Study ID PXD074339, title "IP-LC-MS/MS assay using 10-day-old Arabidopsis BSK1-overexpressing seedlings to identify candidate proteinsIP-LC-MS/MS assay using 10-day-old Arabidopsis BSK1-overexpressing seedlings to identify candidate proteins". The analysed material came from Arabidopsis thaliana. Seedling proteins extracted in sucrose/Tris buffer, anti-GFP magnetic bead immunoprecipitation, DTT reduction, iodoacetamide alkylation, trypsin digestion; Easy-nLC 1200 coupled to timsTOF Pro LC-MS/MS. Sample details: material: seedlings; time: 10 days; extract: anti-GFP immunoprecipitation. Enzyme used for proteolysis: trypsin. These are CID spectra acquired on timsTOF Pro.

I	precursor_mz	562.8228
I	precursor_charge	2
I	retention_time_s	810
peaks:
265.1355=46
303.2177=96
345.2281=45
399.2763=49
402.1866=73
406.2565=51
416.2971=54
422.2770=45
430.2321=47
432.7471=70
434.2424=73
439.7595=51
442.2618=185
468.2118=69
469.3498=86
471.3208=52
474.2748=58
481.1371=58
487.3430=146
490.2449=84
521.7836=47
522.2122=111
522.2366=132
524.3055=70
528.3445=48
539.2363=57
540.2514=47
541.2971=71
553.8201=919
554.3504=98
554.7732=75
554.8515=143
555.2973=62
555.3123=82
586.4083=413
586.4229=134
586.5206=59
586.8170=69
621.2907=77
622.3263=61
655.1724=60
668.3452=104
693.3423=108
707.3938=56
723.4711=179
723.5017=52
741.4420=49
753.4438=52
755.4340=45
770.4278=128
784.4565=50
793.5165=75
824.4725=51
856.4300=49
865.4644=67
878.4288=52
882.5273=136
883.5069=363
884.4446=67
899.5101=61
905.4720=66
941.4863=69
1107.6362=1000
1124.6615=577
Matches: {"QIC[Carbamidomethyl]HVALKR": "99%"}
Modifications: carbamidomethylation on C3; Formula: C48H85N17O12S; Precursor mass error: +2.3 ppm; Intensity explained: 36%; Backbone bonds with an ion: 6 of 8; Observed mass: 1123.631 Da; Residues whose order the peaks leave open: Q1-I2, K8-R9
Ions assigned:
553.8201,parent-H2O++
586.4083,y5
883.5069,y7
442.2618,y7++
723.4711,y6
487.3430,y4
522.2122,b4-NH3
303.2177,y2
621.2907,b5-NH3
402.1866,b3
468.2118,int. C[Carbamidomethyl]HVA
539.2363,b4
416.2971,y3
399.2763,y3-NH3